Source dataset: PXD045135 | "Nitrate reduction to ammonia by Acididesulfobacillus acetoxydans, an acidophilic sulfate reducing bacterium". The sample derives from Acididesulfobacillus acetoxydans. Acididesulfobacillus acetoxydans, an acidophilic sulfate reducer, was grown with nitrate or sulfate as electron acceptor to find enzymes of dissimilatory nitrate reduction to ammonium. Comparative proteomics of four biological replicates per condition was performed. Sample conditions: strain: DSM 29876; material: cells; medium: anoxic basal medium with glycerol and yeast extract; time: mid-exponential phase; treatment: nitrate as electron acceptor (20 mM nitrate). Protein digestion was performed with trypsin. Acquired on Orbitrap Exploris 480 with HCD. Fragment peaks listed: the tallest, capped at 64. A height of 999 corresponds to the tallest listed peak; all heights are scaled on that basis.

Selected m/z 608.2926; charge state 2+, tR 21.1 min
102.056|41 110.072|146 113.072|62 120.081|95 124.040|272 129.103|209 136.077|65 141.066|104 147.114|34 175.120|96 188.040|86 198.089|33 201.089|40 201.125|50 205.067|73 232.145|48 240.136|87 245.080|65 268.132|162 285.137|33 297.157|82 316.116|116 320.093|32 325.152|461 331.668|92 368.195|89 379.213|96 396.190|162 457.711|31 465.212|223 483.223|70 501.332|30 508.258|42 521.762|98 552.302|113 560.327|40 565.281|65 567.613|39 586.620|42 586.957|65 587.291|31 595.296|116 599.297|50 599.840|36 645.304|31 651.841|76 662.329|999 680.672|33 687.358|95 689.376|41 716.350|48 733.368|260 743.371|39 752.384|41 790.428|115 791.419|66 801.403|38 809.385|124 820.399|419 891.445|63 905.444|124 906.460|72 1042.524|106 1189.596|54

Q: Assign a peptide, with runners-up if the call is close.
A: [Gln->pyro-Glu]-QGVGASAPGEFGR
P(correct): 0.99

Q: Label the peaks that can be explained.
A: 102.06: Imm-E, 120.08: Imm-F, 141.07: a2, 175.12: y1, 232.15: y2, 240.14: a3, 268.13: b3, 297.16: a4, 325.15: b4, 331.67: y6^2, 368.20: a5, 379.21: y3, 396.19: b5, 465.21: b6-H2O, 483.22: b6, 508.26: y4, 565.28: y5, 599.30: p-H2O^2, 645.30: y6-NH3, 662.33: y6, 716.35: y7-NH3, 733.37: y7, 820.40: y8, 891.45: y9